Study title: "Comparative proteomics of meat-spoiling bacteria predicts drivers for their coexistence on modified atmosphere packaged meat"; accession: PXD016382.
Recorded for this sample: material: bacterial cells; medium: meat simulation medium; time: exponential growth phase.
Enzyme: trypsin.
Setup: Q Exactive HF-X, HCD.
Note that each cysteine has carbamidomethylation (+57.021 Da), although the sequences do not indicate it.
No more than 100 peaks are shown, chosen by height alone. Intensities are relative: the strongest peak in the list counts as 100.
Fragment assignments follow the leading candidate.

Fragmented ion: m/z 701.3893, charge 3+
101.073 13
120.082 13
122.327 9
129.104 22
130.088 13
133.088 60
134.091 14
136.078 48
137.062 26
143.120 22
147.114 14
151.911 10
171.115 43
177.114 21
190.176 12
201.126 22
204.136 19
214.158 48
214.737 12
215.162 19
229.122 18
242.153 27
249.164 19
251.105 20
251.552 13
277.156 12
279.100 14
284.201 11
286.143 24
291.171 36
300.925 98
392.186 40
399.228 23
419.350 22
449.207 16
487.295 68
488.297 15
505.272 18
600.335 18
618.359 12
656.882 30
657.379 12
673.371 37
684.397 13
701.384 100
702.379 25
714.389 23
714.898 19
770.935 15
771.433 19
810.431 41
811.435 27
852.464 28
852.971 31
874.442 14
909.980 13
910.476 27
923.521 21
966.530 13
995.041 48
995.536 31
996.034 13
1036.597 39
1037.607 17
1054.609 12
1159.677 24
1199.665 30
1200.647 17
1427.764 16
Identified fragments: y1-H2O = 129.104 | y1-NH3 = 130.088 | Imm-Y = 136.078 | a2 = 143.120 | y1 = 147.114 | b2 = 171.115 | int(LD-CO) = 201.126 | y2 = 204.136 | int(LD) = 229.122 | int(YL-CO) = 249.164 | int(DY-CO) = 251.105 | int(YL) = 277.156 | int(DY) = 279.100 | b3 = 284.201 | int(GLD) = 286.143 | int(LDY) = 392.186 | b4 = 399.228 | int(GLDY) = 449.207 | y5 = 487.295 | y5 M+1 = 488.297 | int(LDYL) = 505.272 | y10 2+ = 600.335 | y11 2+ = 656.882 | y11 2+ M+1 = 657.379 | y6 = 673.371 | prec 3+ = 701.384 | y12 2+ = 714.389 | y13 2+ = 770.935 | y13 2+ M+1 = 771.433 | y7 = 810.431 | y7 M+1 = 811.435 | y14 2+ = 852.464 | y14 2+ M+1 = 852.971 | y15 2+ = 909.980 | y15 2+ M+1 = 910.476 | y8 = 923.521 | y16 2+ = 966.530 | y17 2+ = 995.041 | y17 2+ M+1 = 995.536 | y17 2+ M+2 = 996.034 | y9 = 1036.597 | y9 M+1 = 1037.607 | y10 = 1199.665 | y12 = 1427.764
Assignment: LGLDYLDLYLIHWP(ox)VAGK
Assignment confidence: 0.35
Next best: LGLDYLDLYLIHW(ox)PVAGK 0.20
Same sequence; the site is what is uncertain.